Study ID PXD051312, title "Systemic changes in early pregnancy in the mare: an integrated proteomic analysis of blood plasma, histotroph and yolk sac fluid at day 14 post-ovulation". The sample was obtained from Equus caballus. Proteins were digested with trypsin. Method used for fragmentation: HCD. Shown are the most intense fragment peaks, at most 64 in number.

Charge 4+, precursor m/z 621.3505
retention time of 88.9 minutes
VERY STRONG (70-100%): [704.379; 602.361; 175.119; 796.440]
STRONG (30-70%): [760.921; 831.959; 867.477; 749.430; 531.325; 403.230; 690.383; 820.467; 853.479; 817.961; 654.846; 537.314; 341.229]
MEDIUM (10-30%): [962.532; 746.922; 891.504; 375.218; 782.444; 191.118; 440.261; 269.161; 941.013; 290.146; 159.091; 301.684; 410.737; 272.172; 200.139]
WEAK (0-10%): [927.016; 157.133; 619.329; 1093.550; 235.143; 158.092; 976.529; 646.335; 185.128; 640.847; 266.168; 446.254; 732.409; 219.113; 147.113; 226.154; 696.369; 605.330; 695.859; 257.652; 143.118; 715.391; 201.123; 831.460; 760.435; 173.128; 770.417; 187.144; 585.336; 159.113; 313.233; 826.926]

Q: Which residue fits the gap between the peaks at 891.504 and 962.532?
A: The gap amounts to 71.028; the matching residue is alanine (A) at residue mass 71.037.

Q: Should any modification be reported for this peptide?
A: No modifications to list.

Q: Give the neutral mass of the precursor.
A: Multiplying (m/z − 1.00728) by 4 gives a neutral mass of 2481.373 Da.

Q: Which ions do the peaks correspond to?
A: {"175.119": "y1", "290.146": "y2", "403.230": "y3", "531.325": "y4", "266.168": "y4^2+", "602.361": "y5", "301.684": "y5^2+", "749.430": "y6", "375.218": "y6^2+", "820.467": "y7", "410.737": "y7^2+", "891.504": "y8", "446.254": "y8^2+", "962.532": "y9", "185.128": "b2", "341.229": "b3", "619.329": "b11^2+", "654.846": "b12^2+", "704.379": "b13^2+", "760.921": "b14^2+", "796.440": "b15^2+", "831.959": "b16^2+", "867.477": "b17^2+", "941.013": "b18^2+", "976.529": "b19^2+", "158.092": "y1-NH3", "257.652": "y4-NH3^2+", "585.336": "y5-NH3", "732.409": "y6-NH3", "646.335": "b12-NH3^2+", "695.859": "b13-NH3^2+", "157.133": "a2", "313.233": "a3", "191.118": "int. AF-CO", "200.139": "int. AK", "219.113": "int. AF"}

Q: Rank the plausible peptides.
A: ALRPPMSQAREAVIAAAFAKLDR
ID confidence: 0.99